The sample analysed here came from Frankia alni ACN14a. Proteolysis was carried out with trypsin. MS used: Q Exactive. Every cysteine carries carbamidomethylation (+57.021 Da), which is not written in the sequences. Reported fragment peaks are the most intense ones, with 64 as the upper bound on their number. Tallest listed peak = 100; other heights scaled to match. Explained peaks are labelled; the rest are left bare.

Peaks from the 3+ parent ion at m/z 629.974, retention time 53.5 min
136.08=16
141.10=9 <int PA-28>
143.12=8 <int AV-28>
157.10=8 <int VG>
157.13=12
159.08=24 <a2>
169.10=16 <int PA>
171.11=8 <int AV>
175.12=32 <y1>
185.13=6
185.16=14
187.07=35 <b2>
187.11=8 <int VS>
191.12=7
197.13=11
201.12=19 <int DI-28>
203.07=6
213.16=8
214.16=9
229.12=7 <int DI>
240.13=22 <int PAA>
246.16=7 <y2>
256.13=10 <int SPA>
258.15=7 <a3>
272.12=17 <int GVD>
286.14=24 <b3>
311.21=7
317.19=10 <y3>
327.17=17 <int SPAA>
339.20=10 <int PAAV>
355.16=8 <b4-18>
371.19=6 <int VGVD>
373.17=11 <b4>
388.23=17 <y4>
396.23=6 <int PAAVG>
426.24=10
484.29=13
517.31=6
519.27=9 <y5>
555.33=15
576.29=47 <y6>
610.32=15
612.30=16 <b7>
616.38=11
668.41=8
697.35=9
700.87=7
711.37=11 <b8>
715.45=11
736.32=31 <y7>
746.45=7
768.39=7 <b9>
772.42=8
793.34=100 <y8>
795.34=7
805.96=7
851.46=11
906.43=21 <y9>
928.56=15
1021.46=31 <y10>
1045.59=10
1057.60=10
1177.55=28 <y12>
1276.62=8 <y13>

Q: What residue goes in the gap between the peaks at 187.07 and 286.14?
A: Between the peaks lies a gap of 99.07, matching valine (V), for which the residue mass is 99.07.

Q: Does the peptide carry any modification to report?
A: Nope.

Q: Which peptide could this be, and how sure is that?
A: DAVSPAAVGVDIGCGMAAAR (almost certain, 99%)

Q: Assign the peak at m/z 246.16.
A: m/z 246.16 is assigned as y2, that is, the last 2 residues (AR), charge 1+.

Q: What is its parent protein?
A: 3'-phosphate/5'-hydroxy nucleic acid ligase (FRAAL4283, Q0RHU8), residues 66 to 85.